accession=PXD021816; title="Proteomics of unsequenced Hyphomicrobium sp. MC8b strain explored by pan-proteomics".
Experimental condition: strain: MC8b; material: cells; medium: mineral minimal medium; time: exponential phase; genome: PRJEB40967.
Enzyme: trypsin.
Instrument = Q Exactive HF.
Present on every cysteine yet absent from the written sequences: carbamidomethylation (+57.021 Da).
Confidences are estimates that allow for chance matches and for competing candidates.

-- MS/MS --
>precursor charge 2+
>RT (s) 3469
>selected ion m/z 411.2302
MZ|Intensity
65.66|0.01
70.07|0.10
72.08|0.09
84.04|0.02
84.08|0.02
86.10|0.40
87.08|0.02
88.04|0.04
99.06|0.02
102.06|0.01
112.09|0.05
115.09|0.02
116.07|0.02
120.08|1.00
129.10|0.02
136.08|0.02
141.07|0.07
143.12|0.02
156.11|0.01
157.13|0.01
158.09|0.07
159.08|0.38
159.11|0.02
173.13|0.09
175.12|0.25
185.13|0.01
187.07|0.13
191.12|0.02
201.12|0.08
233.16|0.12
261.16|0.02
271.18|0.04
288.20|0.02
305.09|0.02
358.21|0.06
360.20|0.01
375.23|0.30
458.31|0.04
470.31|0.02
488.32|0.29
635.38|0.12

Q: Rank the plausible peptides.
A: DAFISLR
Chance of being right: 0.99

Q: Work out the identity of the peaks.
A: 120.08 imm F, 86.10 imm L/I, 159.08 a2, 375.23 y3, 488.32 y4, 175.12 y1, 187.07 b2, 233.16 int. FI-28, 635.38 y5, 173.13 int. IS-28, 201.12 int. IS, 158.09 y1-17, 358.21 y3-17, 112.09 imm R-17, 271.18 y2-17, 88.04 a1, 288.20 y2, 261.16 int. FI, 470.31 y4-18